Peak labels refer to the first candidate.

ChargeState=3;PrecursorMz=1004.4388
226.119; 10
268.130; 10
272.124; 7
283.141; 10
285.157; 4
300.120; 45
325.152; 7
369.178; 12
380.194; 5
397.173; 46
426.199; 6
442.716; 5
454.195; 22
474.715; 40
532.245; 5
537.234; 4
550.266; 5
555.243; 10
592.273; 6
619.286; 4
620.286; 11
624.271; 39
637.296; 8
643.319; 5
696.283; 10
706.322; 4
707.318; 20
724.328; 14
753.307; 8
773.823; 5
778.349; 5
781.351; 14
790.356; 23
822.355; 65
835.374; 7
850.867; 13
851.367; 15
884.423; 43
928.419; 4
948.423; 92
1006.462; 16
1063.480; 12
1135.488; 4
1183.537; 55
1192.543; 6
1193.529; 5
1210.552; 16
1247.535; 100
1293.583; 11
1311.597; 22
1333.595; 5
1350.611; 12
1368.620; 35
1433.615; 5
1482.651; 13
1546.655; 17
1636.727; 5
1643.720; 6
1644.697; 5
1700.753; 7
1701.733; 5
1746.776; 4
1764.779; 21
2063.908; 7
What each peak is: 948.423 y10, 474.715 y10(2+), 1247.535 y13, 624.271 y13(2+), 1546.655 y16, 773.823 y16(2+), 822.355 y17(2+), 850.867 y18(2+), 268.130 b3, 325.152 b4, 550.266 b7, 637.296 b8, 724.328 b9, 781.351 b10, 1006.462 b12, 1063.480 b13, 1210.552 b14, 1311.597 b15, 1368.620 b16, 1764.779 b20, 2063.908 b23, 884.423 y10-CH4SO, 442.716 y10-CH4SO(2+), 1183.537 y13-CH4SO, 592.273 y13-CH4SO(2+), 1482.651 y16-CH4SO, 790.356 y17-CH4SO(2+), 1636.727 y18-CH4SO, 1135.488 y24-H2O(2+), 619.286 b8-H2O, 706.322 b9-H2O, 1192.543 b14-H2O, 1193.529 b14-NH3, 1293.583 b15-H2O, 1350.611 b16-H2O, 1746.776 b20-H2O, 226.119 internal PQ, 283.141 internal GPQ, 300.120 internal P[Oxidation]GE, 369.178 internal TGPP[Oxidation], 397.173 internal PP[Oxidation]GE, 851.367 y18(2+)+i
Candidate: GPP[Oxidation]GPAGSSGPQGFTGPP[Oxidation]GEP[Oxidation]GEAGASGP[Oxidation]M[Oxidation]GP[Oxidation]R
Chance of being right: 35%
Close rivals: -
Measured neutral mass: 3010.295 Da

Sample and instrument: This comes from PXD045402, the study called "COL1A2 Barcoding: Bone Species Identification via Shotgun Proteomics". Sample conditions: material: bone; organism: Xiphias gladius (swordfish); extract: EDTA-decalcified, heat-gelatinized collagen, trypsin digest. The peptides come from proteins digested with trypsin. Mass spectrometer Q Exactive, fragmentation HCD.